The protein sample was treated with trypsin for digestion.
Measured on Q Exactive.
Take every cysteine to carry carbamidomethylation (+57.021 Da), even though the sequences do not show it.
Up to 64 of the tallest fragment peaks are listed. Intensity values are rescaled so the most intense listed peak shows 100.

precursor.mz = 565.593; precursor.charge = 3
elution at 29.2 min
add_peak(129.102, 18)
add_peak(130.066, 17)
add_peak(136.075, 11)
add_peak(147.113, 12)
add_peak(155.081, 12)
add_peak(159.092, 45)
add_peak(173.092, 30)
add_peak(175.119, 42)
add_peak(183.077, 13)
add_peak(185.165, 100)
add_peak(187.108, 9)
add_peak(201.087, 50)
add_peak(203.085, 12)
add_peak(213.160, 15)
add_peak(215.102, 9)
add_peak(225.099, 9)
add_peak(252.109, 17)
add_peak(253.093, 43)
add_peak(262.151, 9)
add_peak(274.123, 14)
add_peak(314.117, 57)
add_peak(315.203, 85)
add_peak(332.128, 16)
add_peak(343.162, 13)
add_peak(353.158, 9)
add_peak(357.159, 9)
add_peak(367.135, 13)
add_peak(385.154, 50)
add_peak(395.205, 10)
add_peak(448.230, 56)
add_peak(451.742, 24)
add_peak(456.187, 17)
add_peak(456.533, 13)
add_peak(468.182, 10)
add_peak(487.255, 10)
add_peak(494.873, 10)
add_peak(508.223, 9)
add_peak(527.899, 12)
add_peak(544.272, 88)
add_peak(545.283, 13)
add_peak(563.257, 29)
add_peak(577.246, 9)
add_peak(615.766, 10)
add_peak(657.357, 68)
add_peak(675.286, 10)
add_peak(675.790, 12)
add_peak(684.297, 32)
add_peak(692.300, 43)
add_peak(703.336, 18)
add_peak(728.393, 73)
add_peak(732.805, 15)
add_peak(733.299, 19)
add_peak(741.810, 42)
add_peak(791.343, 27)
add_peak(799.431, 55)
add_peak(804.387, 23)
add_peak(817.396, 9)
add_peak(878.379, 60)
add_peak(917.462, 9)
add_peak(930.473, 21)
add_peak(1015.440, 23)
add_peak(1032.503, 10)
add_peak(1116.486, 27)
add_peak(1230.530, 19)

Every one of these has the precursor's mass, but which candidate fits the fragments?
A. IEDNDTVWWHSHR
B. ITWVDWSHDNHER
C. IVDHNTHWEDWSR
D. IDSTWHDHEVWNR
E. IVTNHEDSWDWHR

(C)

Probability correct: 99%
Fragment ions: 159.092 immonium W, 175.119 y1, 185.165 a2, 213.160 b2, 262.151 y2, 353.158 int. HNT, 367.135 int. DHN, 448.230 y3, 456.533 y10+++, 468.182 int. DHNT, 494.873 y11+++, 508.223 y7++, 527.899 y12+++, 563.257 y4, 615.766 y9++, 675.790 y10-NH3++, 684.297 y10++, 692.300 y5, 732.805 y11-H2O++, 733.299 y11-NH3++, 741.810 y11++, 791.343 y12++, 817.396 b7, 878.379 y6, 1015.440 y7, 1116.486 y8, 1230.530 y9
Another precursor seems to contribute: EAMAALGGDPAK/2 at m/z 565.78, with 147.113 y1, 201.087 b2, 315.203 y3, 332.128 b3, 544.272 y6, 657.357 y7, 728.393 y8, 799.431 y9, 930.473 y10